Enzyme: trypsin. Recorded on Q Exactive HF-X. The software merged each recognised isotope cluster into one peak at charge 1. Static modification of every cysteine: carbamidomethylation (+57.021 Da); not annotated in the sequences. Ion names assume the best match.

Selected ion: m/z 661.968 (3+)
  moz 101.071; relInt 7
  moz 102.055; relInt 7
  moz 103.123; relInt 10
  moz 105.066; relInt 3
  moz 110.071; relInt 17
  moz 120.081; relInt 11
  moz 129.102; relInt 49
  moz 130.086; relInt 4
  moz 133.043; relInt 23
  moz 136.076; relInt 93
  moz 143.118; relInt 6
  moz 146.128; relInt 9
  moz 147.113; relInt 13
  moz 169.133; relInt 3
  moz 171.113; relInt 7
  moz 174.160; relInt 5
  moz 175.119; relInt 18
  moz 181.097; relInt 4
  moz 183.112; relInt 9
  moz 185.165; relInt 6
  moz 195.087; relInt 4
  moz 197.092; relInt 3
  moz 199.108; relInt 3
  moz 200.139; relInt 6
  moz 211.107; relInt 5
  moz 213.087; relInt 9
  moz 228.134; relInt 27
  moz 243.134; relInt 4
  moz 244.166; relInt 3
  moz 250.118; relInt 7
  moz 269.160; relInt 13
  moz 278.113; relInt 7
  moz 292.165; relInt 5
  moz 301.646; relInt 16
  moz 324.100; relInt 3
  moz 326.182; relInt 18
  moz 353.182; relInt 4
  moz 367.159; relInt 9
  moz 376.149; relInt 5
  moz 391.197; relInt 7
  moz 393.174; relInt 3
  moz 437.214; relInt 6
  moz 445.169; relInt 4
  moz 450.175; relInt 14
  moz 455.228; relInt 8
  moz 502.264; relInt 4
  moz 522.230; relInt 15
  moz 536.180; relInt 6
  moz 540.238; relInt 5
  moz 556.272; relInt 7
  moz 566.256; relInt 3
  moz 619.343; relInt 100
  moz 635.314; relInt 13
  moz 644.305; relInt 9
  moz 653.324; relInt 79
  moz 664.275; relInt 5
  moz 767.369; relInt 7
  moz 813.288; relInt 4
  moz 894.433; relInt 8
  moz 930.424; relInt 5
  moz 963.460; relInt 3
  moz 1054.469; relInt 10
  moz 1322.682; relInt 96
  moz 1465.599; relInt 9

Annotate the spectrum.
136.076  Y immonium
653.324  y6
228.134  b2
133.043  C(cam) immonium
326.182  y3
110.071  H immonium
522.230  internal PTEGH
269.160  y2
635.314  y6-H2O
1054.469  b8
1465.599  y12
894.433  b7
455.228  y4
767.369  y7
556.272  y5
391.197  b3
102.055  E immonium
200.139  a2
437.214  y4-H2O
536.180  internal PDYC
211.107  b2-NH3
376.149  internal PDY
930.424  y8
813.288  internal PDYCYN
502.264  b4-NH3

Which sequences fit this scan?
INYKPDYCYNPTEGHL
Probability correct: 0.99
Not ruled out: none

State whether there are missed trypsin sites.
Zero.